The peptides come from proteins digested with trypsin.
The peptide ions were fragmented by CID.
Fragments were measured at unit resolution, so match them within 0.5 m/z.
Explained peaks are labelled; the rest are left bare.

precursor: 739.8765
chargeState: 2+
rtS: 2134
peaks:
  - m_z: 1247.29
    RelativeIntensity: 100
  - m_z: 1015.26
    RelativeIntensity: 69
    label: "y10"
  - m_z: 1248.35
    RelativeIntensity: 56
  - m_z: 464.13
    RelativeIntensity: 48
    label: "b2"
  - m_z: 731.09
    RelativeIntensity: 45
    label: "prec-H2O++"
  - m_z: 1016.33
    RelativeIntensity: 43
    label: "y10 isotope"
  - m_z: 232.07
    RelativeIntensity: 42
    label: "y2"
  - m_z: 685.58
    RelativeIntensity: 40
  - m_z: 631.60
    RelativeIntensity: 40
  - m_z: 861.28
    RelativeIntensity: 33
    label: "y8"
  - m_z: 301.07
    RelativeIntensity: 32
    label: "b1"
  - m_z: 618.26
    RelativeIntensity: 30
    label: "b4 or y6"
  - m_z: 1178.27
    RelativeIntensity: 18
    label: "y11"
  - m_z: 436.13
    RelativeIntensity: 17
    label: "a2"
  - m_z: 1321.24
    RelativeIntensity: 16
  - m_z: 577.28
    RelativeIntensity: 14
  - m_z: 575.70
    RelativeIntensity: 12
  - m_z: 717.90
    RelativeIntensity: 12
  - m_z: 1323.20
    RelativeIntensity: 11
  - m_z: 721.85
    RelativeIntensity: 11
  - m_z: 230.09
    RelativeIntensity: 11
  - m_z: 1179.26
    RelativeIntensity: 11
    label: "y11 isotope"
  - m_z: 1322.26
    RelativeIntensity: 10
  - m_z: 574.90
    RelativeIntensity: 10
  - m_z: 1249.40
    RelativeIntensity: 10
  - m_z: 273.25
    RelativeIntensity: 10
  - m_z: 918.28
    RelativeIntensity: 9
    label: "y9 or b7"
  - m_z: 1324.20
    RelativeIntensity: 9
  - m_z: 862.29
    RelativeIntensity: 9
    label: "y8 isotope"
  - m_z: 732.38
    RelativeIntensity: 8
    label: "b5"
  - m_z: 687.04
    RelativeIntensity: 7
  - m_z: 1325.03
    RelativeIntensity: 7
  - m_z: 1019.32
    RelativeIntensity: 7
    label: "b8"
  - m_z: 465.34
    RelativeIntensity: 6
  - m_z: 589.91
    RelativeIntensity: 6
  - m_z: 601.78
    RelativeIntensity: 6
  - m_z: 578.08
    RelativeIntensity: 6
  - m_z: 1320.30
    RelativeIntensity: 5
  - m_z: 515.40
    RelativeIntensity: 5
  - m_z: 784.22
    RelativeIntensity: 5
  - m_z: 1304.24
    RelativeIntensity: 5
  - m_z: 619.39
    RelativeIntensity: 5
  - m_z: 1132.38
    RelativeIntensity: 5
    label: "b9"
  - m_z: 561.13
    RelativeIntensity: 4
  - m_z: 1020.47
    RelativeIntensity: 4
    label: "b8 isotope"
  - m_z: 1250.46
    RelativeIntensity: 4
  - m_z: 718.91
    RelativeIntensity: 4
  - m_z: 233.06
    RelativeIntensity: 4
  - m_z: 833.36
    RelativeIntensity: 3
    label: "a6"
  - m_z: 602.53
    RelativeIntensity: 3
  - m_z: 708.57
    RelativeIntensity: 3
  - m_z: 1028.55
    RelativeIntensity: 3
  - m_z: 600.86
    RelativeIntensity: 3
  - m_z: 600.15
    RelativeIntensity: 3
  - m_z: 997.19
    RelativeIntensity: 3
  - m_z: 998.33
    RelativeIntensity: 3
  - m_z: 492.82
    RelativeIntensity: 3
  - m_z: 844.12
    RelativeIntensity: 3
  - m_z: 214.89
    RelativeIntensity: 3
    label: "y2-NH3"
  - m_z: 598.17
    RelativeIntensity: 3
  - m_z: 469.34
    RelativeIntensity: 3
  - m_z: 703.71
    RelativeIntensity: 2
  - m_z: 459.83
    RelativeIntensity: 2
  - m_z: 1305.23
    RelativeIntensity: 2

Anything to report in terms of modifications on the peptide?
Yes, the peptide carries a TMT 6/10/11-plex tag on the N-terminus.

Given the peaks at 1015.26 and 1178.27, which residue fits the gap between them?
Observed difference: 163.01. Matching residue: tyrosine (Y). Residue mass: 163.06.

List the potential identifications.
[+229.1629]-AYPGNEGTIDGR
Posterior probability: 0.99

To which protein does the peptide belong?
Uncharacterized protein KIAA0930 homolog (Q3UE31, Mus musculus), residues 60 to 71; it is shared, with other genes numbering 2.

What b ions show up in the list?
b1, b2, b5, b8 and b9.

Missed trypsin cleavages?
No site was missed.